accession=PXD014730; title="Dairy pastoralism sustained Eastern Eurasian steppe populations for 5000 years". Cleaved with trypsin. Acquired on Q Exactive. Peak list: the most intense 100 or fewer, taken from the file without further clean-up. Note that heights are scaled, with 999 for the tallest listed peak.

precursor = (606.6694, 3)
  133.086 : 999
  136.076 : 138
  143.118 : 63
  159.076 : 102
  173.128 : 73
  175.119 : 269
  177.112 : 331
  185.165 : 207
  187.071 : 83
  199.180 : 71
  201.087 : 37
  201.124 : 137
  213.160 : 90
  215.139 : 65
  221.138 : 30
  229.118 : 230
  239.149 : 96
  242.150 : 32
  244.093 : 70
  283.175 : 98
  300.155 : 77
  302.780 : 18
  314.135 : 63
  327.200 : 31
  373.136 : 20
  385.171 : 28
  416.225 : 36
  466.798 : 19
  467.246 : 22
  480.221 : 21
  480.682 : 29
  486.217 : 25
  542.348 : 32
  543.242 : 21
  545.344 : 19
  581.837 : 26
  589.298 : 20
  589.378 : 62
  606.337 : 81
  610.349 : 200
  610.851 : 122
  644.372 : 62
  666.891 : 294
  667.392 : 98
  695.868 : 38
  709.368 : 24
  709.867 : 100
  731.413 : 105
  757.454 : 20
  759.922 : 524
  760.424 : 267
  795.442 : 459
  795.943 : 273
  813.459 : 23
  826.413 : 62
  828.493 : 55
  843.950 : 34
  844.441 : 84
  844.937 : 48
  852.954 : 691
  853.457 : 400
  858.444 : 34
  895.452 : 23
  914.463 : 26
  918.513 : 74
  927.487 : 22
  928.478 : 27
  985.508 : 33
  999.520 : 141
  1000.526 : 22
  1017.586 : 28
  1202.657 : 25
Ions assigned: 175.12 is y1, 581.84 is y9(2+), 610.35 is y10(2+), 666.89 is y11(2+), 731.41 is y12(2+), 759.92 is y13(2+), 795.44 is y14(2+), 852.95 is y15(2+), 229.12 is b2, 300.16 is b3, 486.22 is b5, 918.51 is y7-NH3, 1017.59 is y8-NH3, 1202.66 is y10-NH3, 843.95 is y15-H2O(2+), 844.44 is y15-NH3(2+), 201.12 is a2, 159.08 is int. DA-CO, 185.17 is int. VL-CO, 187.07 is int. DA, 213.16 is int. VL, 215.14 is int. LT, 244.09 is int. DAG, 373.14 is int. DAGE, 136.08 is imm Y, 610.85 is y10(2+) isotope, 667.39 is y11(2+) isotope, 760.42 is y13(2+) isotope, 795.94 is y14(2+) isotope, 844.94 is y15-NH3(2+) isotope, 853.46 is y15(2+) isotope
Candidate sequences:
#1 LDAGELGQVYQVLTRR	confident, 99%
Calculated mass: 1816.9795 Da; Mass error: +3.7 ppm; Share of listed intensity explained: 63%; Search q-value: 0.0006; Neutral mass: 1816.986 Da; Order not fixed by the main ion series: Q8-R15